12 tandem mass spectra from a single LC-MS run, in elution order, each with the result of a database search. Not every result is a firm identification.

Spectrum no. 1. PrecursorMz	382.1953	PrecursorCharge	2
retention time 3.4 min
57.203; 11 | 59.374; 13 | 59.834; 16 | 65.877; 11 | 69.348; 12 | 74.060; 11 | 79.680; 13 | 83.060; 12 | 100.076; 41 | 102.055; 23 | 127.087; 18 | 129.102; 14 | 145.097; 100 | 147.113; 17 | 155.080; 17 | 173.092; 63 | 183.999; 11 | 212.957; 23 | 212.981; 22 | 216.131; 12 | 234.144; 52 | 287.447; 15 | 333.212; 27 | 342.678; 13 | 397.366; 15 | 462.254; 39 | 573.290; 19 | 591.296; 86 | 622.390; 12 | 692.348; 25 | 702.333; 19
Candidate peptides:
1) ATEEVSK | 98%
Monoisotopic mass: 762.3759 Da
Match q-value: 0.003
Protein's organism: Bos taurus
Matched peaks: y1 (147.113) | y2 (234.144) | y3 (333.212) | y4 (462.254) | y5 (591.296) | y6 (692.348) | b2 (173.092) | y1-H2O (129.102) | y2-H2O (216.131) | y5-H2O (573.290) | b2-H2O (155.080) | a2 (145.097) | immonium T (74.060) | immonium E (102.055)

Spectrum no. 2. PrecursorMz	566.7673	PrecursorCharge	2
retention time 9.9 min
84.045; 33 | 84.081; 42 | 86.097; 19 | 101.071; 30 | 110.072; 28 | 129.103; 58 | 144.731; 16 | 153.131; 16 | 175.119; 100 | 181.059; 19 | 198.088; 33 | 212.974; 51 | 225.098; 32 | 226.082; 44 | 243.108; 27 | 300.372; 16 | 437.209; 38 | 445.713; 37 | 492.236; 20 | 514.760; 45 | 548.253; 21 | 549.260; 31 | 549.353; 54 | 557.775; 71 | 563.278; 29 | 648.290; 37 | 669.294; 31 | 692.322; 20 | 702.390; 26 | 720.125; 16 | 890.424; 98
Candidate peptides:
1) QNPTEATSER | 90%
Monoisotopic mass: 1131.5156 Da
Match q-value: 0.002
Protein's organism: Bos taurus
Matched peaks: y1 (175.119) | y4 (492.236) | y5 (563.278) | y6 (692.322) | y8 (890.424) | y8++ (445.713) | b2 (243.108) | b2-H2O (225.098) | b2-NH3 (226.082) | a1 (101.071) | immonium E-H2O (84.045)

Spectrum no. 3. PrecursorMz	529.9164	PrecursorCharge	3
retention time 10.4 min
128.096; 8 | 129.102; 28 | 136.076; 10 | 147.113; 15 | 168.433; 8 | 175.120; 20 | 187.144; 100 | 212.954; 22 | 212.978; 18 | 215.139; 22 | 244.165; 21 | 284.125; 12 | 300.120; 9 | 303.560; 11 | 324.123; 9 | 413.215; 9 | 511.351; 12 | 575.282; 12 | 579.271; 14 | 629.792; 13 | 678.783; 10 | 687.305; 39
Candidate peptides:
1) TLDTTGC[Propionamide]M[Oxidation]SSQTKK | 90%
Monoisotopic mass: 1586.7280 Da
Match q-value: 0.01
Protein's organism: Bos taurus
Matched peaks: y1 (147.113) | y7++ (413.215) | y10++ (579.271) | y11++ (629.792) | y12++ (687.305) | b2 (215.139) | y1-H2O (129.102) | a2 (187.144)

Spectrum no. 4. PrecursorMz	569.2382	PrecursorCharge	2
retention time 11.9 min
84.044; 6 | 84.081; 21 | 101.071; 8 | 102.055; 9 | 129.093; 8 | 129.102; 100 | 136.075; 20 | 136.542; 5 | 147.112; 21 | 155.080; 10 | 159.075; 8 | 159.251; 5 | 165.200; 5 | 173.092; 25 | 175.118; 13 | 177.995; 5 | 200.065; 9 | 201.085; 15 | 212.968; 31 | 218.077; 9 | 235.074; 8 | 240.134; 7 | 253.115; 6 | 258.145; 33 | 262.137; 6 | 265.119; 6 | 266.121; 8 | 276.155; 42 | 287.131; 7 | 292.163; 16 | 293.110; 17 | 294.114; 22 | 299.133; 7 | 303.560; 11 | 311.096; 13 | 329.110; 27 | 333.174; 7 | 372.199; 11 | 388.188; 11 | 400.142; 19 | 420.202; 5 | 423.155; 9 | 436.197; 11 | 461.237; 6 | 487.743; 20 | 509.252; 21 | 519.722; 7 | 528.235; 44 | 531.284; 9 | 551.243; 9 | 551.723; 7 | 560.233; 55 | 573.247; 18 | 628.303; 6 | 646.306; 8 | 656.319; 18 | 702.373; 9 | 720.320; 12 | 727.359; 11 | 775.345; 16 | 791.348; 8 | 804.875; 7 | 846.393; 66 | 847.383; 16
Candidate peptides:
1) KEC[Propionamide]EDADEK | 30%
Matched peaks: y1 (147.112) | y2 (276.155) | b2 (258.145) | y1-H2O (129.102) | b2-H2O (240.134) | b7-NH3++ (423.155) | parent-H2O++ (560.233) | immonium E-H2O (84.044) | immonium K-NH3 (84.081) | immonium E (102.055)

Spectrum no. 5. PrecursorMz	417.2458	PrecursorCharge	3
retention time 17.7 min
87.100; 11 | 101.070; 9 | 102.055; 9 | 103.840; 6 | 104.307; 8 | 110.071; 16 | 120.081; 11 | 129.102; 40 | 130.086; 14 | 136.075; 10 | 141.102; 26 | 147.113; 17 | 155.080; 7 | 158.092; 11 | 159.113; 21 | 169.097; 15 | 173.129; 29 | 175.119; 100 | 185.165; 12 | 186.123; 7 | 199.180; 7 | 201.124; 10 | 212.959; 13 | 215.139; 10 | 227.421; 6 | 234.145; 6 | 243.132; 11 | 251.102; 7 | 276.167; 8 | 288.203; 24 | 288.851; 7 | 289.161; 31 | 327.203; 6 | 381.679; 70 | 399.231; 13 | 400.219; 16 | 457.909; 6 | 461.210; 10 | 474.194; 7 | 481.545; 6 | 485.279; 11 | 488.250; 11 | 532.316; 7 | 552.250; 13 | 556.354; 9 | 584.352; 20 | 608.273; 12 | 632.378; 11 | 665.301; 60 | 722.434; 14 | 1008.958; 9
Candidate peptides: no peptide assigned

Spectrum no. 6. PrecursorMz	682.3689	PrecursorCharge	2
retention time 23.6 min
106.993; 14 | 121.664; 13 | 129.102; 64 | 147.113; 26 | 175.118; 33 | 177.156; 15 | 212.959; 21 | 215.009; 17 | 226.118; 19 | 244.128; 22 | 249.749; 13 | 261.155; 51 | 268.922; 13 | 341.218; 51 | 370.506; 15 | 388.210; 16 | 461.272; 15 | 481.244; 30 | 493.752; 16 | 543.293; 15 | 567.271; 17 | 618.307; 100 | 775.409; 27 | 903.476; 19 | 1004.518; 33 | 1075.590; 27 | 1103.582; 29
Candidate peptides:
1) RFQTEIQTVNK | 90%
Monoisotopic mass: 1362.7256 Da
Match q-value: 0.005
Protein's organism: Bos taurus
Matched peaks: y1 (147.113) | y2 (261.155) | y4 (461.272) | b6 (775.409) | b6++ (388.210) | b7 (903.476) | b8 (1004.518) | b9 (1103.582) | y1-H2O (129.102) | y2-NH3 (244.128) | b8-H2O++ (493.752) | b9-H2O++ (543.293) | a9 (1075.590)

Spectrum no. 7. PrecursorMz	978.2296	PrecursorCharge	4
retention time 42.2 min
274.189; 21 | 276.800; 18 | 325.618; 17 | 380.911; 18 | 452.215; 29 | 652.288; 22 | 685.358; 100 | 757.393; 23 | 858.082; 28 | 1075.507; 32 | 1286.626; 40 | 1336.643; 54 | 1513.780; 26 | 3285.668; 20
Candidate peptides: unidentified

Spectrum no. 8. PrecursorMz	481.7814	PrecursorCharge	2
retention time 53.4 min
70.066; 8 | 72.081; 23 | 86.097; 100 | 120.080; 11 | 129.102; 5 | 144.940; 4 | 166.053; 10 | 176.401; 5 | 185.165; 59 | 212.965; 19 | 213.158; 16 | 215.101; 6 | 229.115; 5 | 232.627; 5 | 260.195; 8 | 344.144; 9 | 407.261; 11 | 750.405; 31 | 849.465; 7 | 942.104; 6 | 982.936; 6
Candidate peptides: unassigned

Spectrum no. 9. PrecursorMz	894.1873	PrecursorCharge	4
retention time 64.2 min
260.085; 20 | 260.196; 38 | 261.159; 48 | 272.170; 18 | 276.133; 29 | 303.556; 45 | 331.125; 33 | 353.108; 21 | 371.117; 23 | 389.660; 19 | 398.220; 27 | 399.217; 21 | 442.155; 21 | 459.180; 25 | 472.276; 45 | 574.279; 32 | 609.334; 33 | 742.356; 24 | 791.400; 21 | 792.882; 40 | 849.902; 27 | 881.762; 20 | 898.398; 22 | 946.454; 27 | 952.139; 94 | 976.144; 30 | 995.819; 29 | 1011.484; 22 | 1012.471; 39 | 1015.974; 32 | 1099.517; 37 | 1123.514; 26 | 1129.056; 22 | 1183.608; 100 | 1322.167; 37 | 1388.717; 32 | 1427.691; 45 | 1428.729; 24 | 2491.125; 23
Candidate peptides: no reliable match

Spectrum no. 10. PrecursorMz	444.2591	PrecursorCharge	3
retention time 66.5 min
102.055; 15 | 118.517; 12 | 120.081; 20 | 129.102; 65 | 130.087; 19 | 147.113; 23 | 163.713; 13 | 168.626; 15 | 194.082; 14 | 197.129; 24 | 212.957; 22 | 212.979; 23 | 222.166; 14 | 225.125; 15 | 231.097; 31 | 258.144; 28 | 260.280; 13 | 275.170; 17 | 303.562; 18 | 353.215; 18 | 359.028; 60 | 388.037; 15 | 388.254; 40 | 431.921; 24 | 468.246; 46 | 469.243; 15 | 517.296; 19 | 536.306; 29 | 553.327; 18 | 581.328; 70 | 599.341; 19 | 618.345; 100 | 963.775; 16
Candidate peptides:
1) ELKDLLTELQK as its M+1 isotope | 90%
Monoisotopic mass: 1328.7551 Da
Matched peaks: y1 (147.113) | y2 (275.170) | y3 (388.254) | y4 (517.296) | y5 (618.345) | b5 (599.341) | y1-H2O (129.102) | y1-NH3 (130.087) | y2-NH3 (258.144) | b2-H2O (225.125) | b3-H2O (353.215) | b4-H2O (468.246) | b5-H2O (581.328) | a1 (102.055) | TE internal (231.097)

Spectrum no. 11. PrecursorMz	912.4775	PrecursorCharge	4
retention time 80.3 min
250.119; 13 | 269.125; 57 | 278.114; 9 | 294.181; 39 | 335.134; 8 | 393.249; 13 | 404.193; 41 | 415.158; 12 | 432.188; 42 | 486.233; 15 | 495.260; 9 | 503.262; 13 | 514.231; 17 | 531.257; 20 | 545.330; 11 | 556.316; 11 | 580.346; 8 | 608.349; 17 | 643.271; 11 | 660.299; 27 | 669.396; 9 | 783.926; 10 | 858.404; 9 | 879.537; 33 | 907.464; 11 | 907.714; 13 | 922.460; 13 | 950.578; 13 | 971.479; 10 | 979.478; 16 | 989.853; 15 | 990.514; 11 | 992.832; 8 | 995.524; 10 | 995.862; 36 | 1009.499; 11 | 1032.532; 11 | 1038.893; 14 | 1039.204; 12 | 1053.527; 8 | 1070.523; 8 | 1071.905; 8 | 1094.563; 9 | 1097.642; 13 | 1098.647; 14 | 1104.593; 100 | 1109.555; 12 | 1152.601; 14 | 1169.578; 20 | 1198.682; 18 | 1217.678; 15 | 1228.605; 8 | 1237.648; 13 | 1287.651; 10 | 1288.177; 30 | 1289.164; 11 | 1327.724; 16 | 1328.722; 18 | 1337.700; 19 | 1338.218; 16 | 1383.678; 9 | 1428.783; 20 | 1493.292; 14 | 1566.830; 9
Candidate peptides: no reliable match

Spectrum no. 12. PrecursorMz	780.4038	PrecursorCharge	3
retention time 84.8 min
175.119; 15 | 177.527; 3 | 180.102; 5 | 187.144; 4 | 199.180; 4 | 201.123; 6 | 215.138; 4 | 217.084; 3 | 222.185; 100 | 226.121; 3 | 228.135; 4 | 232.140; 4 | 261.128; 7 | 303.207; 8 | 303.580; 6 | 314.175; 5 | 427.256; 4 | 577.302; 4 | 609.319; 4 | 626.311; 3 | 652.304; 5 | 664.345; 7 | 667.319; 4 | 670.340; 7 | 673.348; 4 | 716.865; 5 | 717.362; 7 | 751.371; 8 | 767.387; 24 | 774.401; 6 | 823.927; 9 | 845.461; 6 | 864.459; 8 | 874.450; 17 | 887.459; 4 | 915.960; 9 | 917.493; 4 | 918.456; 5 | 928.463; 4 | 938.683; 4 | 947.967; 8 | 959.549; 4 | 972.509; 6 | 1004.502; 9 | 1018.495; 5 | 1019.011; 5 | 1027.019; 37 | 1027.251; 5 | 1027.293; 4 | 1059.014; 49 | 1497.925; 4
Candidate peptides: no confident match

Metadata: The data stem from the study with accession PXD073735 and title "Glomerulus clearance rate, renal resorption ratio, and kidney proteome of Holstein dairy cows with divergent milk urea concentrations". Sample species: Bos taurus. Recorded for this sample: strain: German Holstein; material: kidney cortex and medulla; medium: total mixed ration, 15% crude protein. Digestion of the proteins employed trypsin. The measurements were made on Q Exactive HF.